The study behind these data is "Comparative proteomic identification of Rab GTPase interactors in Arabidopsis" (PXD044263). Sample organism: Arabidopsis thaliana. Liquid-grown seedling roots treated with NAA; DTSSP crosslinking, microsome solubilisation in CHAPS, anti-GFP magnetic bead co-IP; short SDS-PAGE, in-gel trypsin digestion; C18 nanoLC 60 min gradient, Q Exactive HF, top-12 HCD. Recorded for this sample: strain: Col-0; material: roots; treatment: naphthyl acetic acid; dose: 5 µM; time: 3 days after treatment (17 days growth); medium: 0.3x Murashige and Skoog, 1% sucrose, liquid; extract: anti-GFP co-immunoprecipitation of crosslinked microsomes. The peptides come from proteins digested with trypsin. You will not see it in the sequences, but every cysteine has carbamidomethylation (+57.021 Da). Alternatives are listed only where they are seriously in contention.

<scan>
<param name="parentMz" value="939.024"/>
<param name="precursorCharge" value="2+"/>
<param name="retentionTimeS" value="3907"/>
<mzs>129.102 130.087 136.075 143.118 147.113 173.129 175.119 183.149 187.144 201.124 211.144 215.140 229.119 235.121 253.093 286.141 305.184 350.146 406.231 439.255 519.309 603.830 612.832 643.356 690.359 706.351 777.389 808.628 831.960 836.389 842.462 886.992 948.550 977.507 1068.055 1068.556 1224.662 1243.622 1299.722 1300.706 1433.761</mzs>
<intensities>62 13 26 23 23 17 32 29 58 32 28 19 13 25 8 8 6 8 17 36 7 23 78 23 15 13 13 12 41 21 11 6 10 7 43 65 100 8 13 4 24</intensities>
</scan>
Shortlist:
- TLPLLDPREPPELTGTK (prob. 90%)
Modified residues: none; Molecular formula: C84H141N21O27; Calculated mass: 1876.0306 Da; Bonds covered: 7 of 16; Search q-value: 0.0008; Residues whose order the peaks leave open: T1-L2, P3-D6, P7-E9, P10-E12, G15-T16
Fragment assignments: 1224.662 [y11] | 612.832 [y11^2] | 129.102 [y1-18] | 187.144 [a2] | 831.960 [y15^2] | 439.255 [internal PLLD] | 603.830 [y11-18^2] | 147.113 [y1] | 215.140 [b2] | 406.231 [y4] | 130.087 [y1-17] | 706.351 [internal PREPPE] | 842.462 [y8] | 519.309 [y5] | 305.184 [y3]